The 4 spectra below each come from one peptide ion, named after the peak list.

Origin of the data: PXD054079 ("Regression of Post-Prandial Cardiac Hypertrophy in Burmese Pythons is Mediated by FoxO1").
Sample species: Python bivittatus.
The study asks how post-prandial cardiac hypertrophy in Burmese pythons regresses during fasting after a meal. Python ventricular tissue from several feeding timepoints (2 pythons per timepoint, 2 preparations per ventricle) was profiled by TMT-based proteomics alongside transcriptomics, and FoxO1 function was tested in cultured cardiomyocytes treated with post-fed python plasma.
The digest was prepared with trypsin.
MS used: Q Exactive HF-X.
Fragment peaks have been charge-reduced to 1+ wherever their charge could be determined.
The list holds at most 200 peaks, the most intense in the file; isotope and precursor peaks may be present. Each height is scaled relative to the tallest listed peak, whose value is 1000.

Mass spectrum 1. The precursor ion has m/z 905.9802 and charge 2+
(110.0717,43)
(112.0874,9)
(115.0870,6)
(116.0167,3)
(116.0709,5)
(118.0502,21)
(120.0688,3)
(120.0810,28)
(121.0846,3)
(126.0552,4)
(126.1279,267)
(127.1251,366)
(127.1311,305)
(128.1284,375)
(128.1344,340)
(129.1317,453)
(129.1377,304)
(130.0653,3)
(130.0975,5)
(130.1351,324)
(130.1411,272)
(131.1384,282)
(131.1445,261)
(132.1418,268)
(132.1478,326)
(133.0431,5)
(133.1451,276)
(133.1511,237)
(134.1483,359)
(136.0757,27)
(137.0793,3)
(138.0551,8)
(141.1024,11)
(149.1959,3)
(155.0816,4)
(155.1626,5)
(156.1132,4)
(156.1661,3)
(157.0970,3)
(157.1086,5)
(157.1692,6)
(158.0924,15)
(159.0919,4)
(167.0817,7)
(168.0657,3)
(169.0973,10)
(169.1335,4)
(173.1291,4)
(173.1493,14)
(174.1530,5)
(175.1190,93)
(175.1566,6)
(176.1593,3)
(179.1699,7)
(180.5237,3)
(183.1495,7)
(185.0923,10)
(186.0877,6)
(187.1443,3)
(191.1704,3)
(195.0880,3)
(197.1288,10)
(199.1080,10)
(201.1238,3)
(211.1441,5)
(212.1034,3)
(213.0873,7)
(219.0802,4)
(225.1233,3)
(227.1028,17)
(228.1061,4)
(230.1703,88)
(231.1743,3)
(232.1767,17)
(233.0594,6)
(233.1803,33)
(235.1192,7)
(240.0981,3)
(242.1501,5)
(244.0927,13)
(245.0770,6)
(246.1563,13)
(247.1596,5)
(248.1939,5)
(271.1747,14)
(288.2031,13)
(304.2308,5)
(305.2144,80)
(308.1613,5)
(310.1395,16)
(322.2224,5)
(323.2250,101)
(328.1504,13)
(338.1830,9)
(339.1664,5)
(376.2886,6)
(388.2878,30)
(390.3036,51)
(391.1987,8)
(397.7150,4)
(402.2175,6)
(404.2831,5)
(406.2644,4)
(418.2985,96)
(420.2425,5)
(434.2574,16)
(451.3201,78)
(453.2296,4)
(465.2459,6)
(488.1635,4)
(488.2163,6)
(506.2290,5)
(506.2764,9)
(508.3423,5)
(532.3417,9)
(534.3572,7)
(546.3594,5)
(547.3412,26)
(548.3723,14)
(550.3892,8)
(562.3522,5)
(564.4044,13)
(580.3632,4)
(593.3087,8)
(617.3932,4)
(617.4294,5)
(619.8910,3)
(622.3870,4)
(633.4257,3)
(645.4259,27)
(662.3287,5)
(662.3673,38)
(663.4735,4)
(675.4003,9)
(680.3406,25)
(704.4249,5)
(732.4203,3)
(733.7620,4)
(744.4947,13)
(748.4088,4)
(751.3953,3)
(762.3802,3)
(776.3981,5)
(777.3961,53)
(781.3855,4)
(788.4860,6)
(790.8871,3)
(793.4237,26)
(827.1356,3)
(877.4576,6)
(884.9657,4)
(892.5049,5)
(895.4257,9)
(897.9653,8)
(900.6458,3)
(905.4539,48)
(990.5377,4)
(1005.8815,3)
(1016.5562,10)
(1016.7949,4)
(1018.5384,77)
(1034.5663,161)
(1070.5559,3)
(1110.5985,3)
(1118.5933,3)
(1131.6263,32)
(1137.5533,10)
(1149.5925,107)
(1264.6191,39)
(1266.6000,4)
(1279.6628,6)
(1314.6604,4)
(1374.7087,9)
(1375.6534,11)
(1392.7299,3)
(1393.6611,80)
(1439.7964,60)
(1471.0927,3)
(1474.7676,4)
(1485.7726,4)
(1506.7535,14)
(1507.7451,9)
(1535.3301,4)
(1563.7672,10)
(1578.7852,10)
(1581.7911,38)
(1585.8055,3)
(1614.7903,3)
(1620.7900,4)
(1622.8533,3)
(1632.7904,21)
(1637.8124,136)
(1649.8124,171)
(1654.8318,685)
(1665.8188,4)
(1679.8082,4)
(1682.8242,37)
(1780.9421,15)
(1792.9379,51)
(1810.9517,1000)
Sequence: (+304.21)-IEDDQILSSSMLR
Probability correct: 0.99
Lower-ranked matches: none in contention
Modifications: a TMTpro tag on the N-terminus
Calculated monoisotopic mass: 1809.9467 Da
Bonds covered: 11 of 12
Protein: Adipocyte enhancer-binding protein 1 (AEBP1, A0A9F2PL21)
Position in protein: 445-457
Neutral mass: 1809.946 Da
Assigned peaks:
112.0874  immonium R-NH3
126.1279  reporter
127.1251  reporter
127.1311  reporter
128.1284  reporter
128.1344  reporter
129.1317  reporter
129.1377  reporter
130.1351  reporter
130.1411  reporter
131.1384  reporter
131.1445  reporter
132.1418  reporter
132.1478  reporter
133.1451  reporter
133.1511  reporter
134.1483  reporter
157.1086  y_1-H2O
158.0924  y_1-NH3
175.1190  y_1
271.1747  y_2-NH3
288.2031  y_2
305.2144  cleaved tag
390.3036  a_1
402.2175  y_3-NH3
418.2985  b_1
488.1635  internal-EDDQ
506.2764  y_4
547.3412  b_2
593.3087  y_5
662.3287  y_6-H2O
662.3673  b_3
680.3406  y_6
776.3981  y_7-NH3
777.3961  b_4
793.4237  y_7
990.5377  a_6
1016.5562  y_9-H2O
1018.5384  b_6
1034.5663  y_9
1131.6263  b_7
1149.5925  y_10
1264.6191  y_11
1374.7087  b_10-H2O
1375.6534  y_12-H2O
1392.7299  b_10
1393.6611  y_12
1810.9517  prec

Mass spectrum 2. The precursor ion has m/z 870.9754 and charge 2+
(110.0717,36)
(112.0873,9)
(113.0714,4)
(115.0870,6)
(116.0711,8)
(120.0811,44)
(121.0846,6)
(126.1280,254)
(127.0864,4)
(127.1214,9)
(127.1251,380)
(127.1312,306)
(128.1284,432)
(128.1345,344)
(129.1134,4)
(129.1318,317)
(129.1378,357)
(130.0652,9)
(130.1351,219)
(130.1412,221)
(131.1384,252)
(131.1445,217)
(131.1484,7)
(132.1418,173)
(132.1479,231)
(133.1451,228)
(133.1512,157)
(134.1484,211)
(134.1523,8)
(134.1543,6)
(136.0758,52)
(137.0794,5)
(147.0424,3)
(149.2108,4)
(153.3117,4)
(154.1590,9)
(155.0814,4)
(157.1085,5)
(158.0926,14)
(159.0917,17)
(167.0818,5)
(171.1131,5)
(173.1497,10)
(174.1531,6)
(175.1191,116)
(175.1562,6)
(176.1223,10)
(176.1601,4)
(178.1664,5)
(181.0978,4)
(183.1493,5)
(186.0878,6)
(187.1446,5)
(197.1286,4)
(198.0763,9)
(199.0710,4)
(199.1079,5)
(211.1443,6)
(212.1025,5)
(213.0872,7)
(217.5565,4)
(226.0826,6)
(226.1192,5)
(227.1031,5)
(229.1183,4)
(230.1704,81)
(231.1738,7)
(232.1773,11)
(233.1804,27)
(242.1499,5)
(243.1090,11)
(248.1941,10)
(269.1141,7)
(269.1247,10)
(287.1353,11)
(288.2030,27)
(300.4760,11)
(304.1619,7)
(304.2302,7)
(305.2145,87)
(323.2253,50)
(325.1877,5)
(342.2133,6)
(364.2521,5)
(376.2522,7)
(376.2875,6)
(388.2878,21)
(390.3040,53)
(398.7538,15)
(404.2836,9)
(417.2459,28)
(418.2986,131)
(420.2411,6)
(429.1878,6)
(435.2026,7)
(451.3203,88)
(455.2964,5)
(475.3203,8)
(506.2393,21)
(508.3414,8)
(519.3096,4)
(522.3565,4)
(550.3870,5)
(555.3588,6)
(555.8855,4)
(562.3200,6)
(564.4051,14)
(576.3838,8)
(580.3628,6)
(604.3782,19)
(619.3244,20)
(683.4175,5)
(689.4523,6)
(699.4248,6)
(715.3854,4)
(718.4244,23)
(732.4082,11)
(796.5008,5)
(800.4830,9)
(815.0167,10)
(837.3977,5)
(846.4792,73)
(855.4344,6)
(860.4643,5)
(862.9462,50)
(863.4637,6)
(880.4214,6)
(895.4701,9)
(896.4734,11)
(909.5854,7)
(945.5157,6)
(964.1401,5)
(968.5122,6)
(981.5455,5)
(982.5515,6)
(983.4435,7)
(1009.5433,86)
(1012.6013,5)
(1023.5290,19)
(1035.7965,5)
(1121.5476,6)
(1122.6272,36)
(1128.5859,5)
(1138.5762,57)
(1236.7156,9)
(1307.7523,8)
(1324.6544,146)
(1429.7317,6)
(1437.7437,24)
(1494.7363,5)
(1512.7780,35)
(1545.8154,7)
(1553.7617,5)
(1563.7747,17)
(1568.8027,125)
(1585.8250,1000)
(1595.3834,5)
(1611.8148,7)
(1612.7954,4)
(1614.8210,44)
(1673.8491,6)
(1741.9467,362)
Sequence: (+304.21)-LWNQYLLAMER
Probability correct: 0.99
Lower-ranked matches: none in contention
Modifications: a TMTpro tag on the N-terminus
Calculated monoisotopic mass: 1739.9354 Da
Bonds covered: 10 of 10
Protein: Spliceosome associated factor 3, U4/U6 recycling protein (SART3, A0A9F2R256)
Position in protein: 358-368
Neutral mass: 1739.936 Da
Assigned peaks:
112.0873  immonium R-NH3
126.1280  reporter
127.1214  reporter
127.1251  reporter
127.1312  reporter
128.1284  reporter
128.1345  reporter
129.1134  immonium R
129.1318  reporter
129.1378  reporter
130.1351  reporter
130.1412  reporter
131.1384  reporter
131.1445  reporter
131.1484  reporter
132.1418  reporter
132.1479  reporter
133.1451  reporter
133.1512  reporter
134.1484  reporter
134.1523  reporter
134.1543  reporter
136.0758  immonium Y
137.0794  immonium Y 13C
157.1085  y_1-H2O
158.0926  y_1-NH3
159.0917  immonium W
175.1191  y_1
176.1223  y_1 13C
287.1353  y_2-NH3
304.1619  y_2
305.2145  cleaved tag
390.3040  a_1
418.2986  b_1
429.1878  internal-WNQ
435.2026  y_3
506.2393  y_4
576.3838  a_2
604.3782  b_2
619.3244  y_5
715.3854  y_6-NH3
718.4244  b_3
732.4082  y_6
846.4792  b_4
895.4701  y_7
981.5455  a_5
982.5515  a_5 13C
1009.5433  b_5
1023.5290  y_8
1122.6272  b_6

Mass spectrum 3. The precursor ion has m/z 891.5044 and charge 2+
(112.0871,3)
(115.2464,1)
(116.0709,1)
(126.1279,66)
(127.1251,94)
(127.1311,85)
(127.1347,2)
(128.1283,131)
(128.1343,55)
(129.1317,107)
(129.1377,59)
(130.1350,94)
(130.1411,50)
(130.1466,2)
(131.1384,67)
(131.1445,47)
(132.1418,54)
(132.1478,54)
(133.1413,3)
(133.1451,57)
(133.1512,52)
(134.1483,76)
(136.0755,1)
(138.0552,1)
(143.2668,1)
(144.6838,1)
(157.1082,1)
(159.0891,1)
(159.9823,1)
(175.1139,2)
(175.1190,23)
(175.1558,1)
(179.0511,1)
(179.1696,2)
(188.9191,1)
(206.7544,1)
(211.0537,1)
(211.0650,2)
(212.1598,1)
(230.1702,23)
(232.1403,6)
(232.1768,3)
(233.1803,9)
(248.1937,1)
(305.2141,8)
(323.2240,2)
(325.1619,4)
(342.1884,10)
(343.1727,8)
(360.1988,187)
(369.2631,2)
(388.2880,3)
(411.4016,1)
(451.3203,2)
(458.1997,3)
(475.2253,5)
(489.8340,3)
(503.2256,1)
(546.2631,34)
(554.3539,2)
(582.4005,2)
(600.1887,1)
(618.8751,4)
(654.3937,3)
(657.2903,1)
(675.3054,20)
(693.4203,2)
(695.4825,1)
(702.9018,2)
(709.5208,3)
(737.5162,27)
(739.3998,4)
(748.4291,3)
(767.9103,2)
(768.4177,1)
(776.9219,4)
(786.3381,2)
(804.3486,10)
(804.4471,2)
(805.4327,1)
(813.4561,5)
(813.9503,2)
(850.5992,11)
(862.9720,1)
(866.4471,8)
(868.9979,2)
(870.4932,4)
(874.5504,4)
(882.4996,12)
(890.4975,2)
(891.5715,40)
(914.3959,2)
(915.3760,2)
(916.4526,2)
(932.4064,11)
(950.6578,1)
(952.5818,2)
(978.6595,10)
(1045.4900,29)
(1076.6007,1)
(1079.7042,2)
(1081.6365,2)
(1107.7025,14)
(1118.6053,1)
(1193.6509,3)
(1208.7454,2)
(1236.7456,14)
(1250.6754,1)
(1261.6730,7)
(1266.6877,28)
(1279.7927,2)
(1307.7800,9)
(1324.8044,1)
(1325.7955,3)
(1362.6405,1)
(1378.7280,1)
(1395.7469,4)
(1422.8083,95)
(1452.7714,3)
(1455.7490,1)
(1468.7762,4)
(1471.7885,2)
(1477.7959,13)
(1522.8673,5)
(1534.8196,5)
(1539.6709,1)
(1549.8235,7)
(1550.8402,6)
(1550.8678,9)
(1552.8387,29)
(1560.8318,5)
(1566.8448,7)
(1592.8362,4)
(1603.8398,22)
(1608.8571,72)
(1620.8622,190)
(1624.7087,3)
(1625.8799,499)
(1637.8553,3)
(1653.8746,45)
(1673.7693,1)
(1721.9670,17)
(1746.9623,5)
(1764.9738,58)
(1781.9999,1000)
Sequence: (+304.21)-K(+304.21)LQEEADQGR
Probability correct: 0.99
Lower-ranked matches: none in contention
Modifications: a TMTpro tag on the N-terminus and a TMTpro tag on K1
Calculated monoisotopic mass: 1780.9929 Da
Bonds covered: 9 of 9
Protein: Antithrombin-III (SERPINC1, A0A9F2KUX5)
Position in protein: 47-56
Neutral mass: 1780.994 Da
Assigned peaks:
112.0871  immonium R-NH3
126.1279  reporter
127.1251  reporter
127.1311  reporter
127.1347  reporter
128.1283  reporter
128.1343  reporter
129.1317  reporter
129.1377  reporter
130.1350  reporter
130.1411  reporter
130.1466  reporter
131.1384  reporter
131.1445  reporter
132.1418  reporter
132.1478  reporter
133.1413  reporter
133.1451  reporter
133.1512  reporter
134.1483  reporter
157.1082  y_1-H2O
175.1190  y_1
232.1403  y_2
305.2141  cleaved tag
342.1884  y_3-H2O
343.1727  y_3-NH3
360.1988  y_3
458.1997  y_4-NH3
475.2253  y_4
546.2631  y_5
618.8751  b_5²⁺
654.3937  b_6²⁺
657.2903  y_6-H2O
675.3054  y_6
702.9018  b_7-H2O²⁺
709.5208  a_1
737.5162  b_1
786.3381  y_7-H2O
804.3486  y_7
804.4471  b_9²⁺
850.5992  b_2
882.4996  prec-H2O²⁺
914.3959  y_8-H2O
915.3760  y_8-NH3
932.4064  y_8
950.6578  a_3
978.6595  b_3
1045.4900  y_9
1079.7042  a_4
1107.7025  b_4
1208.7454  a_5
1236.7456  b_5
1279.7927  a_6
1307.7800  b_6
1422.8083  b_7
1522.8673  a_8
1550.8678  b_8
1781.9999  prec

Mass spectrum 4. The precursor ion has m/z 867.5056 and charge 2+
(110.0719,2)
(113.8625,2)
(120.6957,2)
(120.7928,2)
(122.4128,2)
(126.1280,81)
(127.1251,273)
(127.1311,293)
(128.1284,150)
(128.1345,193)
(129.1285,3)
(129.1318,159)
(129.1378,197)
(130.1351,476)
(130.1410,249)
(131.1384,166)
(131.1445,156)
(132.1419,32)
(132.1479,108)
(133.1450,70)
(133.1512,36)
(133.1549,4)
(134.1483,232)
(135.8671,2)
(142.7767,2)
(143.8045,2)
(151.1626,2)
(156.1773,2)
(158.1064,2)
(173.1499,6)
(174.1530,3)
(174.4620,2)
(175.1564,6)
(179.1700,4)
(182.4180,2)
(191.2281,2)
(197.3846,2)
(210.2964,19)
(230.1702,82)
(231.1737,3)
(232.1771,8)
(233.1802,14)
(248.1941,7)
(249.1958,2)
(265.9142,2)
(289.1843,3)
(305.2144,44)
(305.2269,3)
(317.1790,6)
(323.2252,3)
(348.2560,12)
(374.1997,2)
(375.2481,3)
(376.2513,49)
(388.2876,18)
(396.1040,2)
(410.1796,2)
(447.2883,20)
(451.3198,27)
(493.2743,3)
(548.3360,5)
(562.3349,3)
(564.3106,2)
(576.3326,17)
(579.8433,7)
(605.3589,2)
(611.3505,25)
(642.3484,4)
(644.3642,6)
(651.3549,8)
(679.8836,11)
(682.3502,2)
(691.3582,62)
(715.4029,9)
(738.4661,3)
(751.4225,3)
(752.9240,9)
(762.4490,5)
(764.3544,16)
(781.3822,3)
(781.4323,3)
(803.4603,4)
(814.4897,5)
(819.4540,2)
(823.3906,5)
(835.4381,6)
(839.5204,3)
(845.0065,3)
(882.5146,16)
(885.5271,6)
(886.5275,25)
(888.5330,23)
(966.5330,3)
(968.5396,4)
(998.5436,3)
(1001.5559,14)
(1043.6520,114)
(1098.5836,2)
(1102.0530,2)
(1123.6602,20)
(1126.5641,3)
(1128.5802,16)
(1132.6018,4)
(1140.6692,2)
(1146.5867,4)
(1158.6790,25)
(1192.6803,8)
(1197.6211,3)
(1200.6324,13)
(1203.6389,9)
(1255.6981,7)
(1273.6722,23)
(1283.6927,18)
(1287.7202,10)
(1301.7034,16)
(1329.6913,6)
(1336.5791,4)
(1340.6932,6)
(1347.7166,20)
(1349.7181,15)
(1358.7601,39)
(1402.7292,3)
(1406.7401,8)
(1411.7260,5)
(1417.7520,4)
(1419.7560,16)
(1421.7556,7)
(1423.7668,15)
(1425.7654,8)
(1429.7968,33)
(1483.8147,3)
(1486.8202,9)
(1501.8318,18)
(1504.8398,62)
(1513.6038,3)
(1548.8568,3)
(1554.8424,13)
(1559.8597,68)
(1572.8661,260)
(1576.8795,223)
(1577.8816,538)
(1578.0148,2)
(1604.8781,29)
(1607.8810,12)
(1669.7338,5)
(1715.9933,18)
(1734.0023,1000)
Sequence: (+304.21)-AAEDK(+304.21)C(+57.02)K(+304.21)
Probability correct: 0.90
Lower-ranked matches: none in contention
Modifications: a TMTpro tag on the N-terminus, a TMTpro tag on K5, carbamidomethylation on C6 and a TMTpro tag on K7
Calculated monoisotopic mass: 1732.9963 Da
Bonds covered: 6 of 6
Protein: Tropomyosin alpha-1 chain isoform X1 (LOC103049418, A0A9F2R1H3)
Position in protein: 31-37
Neutral mass: 1732.997 Da
Assigned peaks:
126.1280  reporter
127.1251  reporter
127.1311  reporter
128.1284  reporter
128.1345  reporter
129.1285  reporter
129.1318  reporter
129.1378  reporter
130.1351  reporter
130.1410  reporter
131.1384  reporter
131.1445  reporter
132.1419  reporter
132.1479  reporter
133.1450  reporter
133.1512  reporter
133.1549  reporter
134.1483  reporter
305.2144  cleaved tag
348.2560  a_1
376.2513  b_1
447.2883  b_2
451.3198  y_1
548.3360  a_3
562.3349  b_5²⁺
576.3326  b_3
579.8433  y_4²⁺
611.3505  y_2
642.3484  b_6²⁺
644.3642  y_5²⁺
679.8836  y_6²⁺
691.3582  b_4
1043.6520  y_3
1123.6602  b_5
1140.6692  y_4-H2O
1158.6790  y_4
1255.6981  a_6
1283.6927  b_6
1287.7202  y_5
1358.7601  y_6
1734.0023  prec